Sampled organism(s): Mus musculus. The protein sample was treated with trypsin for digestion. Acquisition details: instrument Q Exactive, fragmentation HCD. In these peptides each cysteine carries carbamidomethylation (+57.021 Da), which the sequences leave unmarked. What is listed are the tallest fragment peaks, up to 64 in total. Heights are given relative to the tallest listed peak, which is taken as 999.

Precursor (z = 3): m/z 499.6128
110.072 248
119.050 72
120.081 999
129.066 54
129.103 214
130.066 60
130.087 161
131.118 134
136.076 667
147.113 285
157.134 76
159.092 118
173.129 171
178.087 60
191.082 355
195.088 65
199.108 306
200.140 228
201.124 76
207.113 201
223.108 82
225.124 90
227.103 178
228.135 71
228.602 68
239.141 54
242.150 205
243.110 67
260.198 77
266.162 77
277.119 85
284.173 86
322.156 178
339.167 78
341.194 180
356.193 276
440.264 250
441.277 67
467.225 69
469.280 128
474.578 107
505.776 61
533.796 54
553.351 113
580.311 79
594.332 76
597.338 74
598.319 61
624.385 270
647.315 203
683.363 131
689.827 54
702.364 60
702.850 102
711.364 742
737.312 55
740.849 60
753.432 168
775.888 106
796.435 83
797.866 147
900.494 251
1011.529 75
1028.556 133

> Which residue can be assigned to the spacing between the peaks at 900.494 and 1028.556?
Gap of 128.062 observed, consistent with residue mass 128.059 for glutamine (Q).

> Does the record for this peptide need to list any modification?
No, none to report.

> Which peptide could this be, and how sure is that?
IQNIQFEAIVGHK
Reliability: 99%

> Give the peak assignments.
110.07 = immonium H | 120.08 = immonium F | 129.10 = y1-18 | 130.09 = y1-17 | 147.11 = y1 | 195.09 = internal GH | 200.14 = internal NI-28 | 225.12 = b2-17 | 228.14 = internal NI | 242.15 = b2 | 243.11 = internal QN | 266.16 = y2-18 | 277.12 = internal FE | 284.17 = y2 | 339.17 = b3-17 | 341.19 = y3 | 356.19 = b3 | 440.26 = y4 | 469.28 = b4 | 505.78 = y9-18^2 | 553.35 = y5 | 580.31 = b5-17 | 597.34 = b5 | 624.39 = y6 | 683.36 = y12-18^2 | 753.43 = y7 | 900.49 = y8 | 1011.53 = y9-17 | 1028.56 = y9

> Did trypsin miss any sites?
There are none.